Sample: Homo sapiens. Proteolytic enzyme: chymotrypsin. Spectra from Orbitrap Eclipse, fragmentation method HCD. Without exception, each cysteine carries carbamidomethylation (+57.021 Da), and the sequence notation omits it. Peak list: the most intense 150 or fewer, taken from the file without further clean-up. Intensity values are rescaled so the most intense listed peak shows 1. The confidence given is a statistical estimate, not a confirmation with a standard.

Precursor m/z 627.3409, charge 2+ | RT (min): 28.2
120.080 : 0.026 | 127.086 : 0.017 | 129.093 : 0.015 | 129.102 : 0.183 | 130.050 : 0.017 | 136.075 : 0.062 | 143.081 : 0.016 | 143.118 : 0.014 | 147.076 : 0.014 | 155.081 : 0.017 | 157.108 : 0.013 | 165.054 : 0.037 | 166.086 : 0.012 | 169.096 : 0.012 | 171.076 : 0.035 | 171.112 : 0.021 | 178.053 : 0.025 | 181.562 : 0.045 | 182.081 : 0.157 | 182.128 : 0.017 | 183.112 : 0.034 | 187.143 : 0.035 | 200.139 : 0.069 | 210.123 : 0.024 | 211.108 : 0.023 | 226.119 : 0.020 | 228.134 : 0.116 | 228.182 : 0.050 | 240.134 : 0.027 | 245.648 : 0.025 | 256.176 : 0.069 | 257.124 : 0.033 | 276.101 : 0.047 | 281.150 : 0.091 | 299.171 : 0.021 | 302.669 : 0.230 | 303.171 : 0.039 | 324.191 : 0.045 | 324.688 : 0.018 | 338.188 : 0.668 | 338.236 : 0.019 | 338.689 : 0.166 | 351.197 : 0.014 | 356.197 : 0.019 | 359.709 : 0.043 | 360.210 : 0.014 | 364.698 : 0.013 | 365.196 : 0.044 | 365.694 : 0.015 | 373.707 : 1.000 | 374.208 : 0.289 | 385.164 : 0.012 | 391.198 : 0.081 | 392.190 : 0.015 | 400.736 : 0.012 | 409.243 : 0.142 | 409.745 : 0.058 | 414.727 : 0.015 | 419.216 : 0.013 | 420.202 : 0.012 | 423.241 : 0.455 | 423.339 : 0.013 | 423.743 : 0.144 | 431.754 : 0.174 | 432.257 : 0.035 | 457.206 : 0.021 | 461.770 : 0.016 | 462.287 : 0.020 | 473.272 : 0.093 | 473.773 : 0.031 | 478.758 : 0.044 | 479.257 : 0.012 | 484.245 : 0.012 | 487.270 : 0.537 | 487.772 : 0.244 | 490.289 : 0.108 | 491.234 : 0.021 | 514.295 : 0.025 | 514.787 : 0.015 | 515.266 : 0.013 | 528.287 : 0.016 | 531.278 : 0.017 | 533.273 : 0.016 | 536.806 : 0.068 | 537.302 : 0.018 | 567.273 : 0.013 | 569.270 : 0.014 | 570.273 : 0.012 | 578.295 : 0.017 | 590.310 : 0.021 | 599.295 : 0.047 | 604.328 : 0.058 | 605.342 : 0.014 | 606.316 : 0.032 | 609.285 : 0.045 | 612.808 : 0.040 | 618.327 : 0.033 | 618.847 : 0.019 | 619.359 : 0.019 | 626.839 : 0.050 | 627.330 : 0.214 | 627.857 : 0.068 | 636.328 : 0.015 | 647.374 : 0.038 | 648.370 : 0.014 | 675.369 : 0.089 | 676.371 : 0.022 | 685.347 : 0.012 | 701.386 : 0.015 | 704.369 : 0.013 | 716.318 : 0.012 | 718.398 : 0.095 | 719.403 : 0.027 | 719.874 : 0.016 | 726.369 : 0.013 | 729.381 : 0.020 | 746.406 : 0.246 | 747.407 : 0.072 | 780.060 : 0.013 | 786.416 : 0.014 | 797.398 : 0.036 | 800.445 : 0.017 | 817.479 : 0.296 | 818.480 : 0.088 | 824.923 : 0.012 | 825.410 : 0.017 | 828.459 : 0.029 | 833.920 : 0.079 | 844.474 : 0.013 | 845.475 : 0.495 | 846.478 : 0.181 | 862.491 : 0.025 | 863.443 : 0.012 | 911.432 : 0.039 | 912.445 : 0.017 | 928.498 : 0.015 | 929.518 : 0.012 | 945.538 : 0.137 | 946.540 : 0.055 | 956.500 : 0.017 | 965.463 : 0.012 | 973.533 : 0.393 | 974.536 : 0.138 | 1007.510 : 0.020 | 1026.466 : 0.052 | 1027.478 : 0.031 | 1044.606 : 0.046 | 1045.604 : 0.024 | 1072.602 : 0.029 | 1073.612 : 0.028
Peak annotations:
y1 +Y 182.081
y2 +V 281.150
b2 +RV 256.176
b4 +PH 490.289
b5 +N 604.328
b5^2+ 302.669
b6 +A 675.369
b6^2+ 338.188
b7 +A 746.406
b7^2+ 373.707
b8 +V 845.475
b8^2+ 423.241
b9 +Q 973.533
b9^2+ 487.270
b10 +V 1072.602
b10^2+ 536.806
y3-18 391.198
b7-17 729.381
b7-18^2+ 364.698
b7-17^2+ 365.196
b8-17^2+ 414.727
b9-17 956.500
b9-17^2+ 478.758
b10-17^2+ 528.287
a2 228.182
a6 647.374
a8 817.479
a9 945.538
a10 1044.606
AA internal 143.081
AV-28 internal 143.118
AV internal 171.112
VQ-28 internal 200.139
VQ internal 228.134
NAA internal 257.124
AVQ internal 299.171
PHNA internal 420.202
PHNAA internal 491.234
imm Y 136.075
b5^2+ M+1 303.171
b6^2+ M+1 338.689
b7-17^2+ M+1 365.694
b7^2+ M+1 374.208
b8^2+ M+1 423.743
b9-17^2+ M+1 479.257
b9^2+ M+1 487.772
b6 M+1 676.371
b7 M+1 747.407
a8 M+1 818.480
b8 M+1 846.478
a9 M+1 946.540
b9 M+1 974.536
a10 M+1 1045.604
b10 M+1 1073.612
Assignment: RVPHNAAVQVY
Chance of being right: 0.99
Other contenders: none
Chemical formula: C56H88N18O15 | Monoisotopic mass: 1252.6677 Da | Matched intensity: 71% | Backbone bonds with an ion: 8 of 10 | Organism: Homo sapiens